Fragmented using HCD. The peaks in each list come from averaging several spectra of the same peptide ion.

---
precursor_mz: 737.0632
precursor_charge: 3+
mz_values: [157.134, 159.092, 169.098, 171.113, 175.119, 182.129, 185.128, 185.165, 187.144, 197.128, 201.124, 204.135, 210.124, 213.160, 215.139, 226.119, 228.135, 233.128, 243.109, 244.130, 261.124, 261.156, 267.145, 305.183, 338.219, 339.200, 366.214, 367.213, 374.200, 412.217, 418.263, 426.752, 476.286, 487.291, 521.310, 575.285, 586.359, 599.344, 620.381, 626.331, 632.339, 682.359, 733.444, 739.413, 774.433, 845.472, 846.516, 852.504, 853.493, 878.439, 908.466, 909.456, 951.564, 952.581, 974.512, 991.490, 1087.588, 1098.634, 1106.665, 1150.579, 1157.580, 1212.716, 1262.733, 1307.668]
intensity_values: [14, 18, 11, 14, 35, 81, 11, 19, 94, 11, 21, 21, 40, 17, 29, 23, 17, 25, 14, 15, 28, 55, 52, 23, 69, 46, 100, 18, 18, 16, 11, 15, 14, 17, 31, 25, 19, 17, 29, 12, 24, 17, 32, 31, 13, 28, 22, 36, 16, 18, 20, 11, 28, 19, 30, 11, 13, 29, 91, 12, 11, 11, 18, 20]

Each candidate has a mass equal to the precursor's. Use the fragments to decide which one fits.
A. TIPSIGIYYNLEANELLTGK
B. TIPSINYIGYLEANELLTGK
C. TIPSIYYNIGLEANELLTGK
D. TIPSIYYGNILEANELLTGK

Candidate B, TIPSINYIGYLEANELLTGK. How many b and y ions match? 8 for A, 10 for B, 8 for C and 8 for D.

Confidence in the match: near certain, 99%
Annotation: 204.135 is y2 | 305.183 is y3 | 418.263 is y4 | 774.433 is y7 | 845.472 is y8 | 974.512 is y9 | 1087.588 is y10 | 1307.668 is y12 | 215.139 is b2 | 626.331 is b6 | 201.124 is y4-NH3(2+) | 197.128 is b2-H2O | 187.144 is a2